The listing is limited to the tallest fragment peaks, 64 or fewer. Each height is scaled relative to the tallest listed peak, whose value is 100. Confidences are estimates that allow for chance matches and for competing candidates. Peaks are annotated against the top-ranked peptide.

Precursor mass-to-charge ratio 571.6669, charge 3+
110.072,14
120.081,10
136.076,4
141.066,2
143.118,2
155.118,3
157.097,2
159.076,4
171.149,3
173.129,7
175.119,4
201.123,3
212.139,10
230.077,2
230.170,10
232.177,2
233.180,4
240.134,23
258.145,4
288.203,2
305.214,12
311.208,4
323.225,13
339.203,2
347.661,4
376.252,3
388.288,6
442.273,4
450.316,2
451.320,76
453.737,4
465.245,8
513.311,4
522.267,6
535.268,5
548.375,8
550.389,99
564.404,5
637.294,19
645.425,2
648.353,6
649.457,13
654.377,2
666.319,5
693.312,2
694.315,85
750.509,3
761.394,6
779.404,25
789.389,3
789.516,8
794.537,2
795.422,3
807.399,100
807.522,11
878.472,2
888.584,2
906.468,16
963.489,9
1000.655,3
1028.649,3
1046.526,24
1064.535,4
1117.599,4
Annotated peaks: 451.320: y1, 550.389: y2, 649.457: y3, 750.509: y4, 807.522: y5, 465.245: b1, 522.267: b2, 637.294: b3, 694.315: b4, 807.399: b5, 906.468: b6, 963.489: b7, 1064.535: b8, 789.516: y5-H2O, 888.584: y6-H2O, 789.389: b5-H2O, 1046.526: b8-H2O, 666.319: a4, 779.404: a5, 878.472: a6, 141.066: int(GT-H2O), 157.097: int(VG), 159.076: int(GT), 173.129: int(TV-CO), 201.123: int(TV), 230.077: int(GN[Deamidated]G), 240.134: int(VGT-H2O), 258.145: int(VGT), 305.214: tag ion
Ranking: {"[TMTpro]-C[Carbamidomethyl]GN[Deamidated]GIVGTVVK[TMTpro]": 0.99}
Modifications: a TMTpro tag on the N-terminus, carbamidomethylation on C1, deamidation on N3 and a TMTpro tag on K11
Molecular formula: C62[13C]14H131N15[15N]4O22S
Monoisotopic mass: 1711.9788 Da
Share of listed intensity explained: 78%
Source protein: PDZ and LIM domain protein 3 (PDLIM3, A0A9F5MWL2)
Position in protein: 297-307
Species: Python bivittatus
Measured neutral mass: 1711.979 Da
Stretches of unproven order: none

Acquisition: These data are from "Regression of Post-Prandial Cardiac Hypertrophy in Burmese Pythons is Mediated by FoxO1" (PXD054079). The specimen is from Python bivittatus. The sample: material: heart ventricle tissue; mixed: pooled feeding timepoints (TMT multiplex). The protease used was trypsin. Data acquired on Q Exactive HF-X. The peak lists were processed by MaxQuant, which moves fragments of known charge to their 1+ m/z.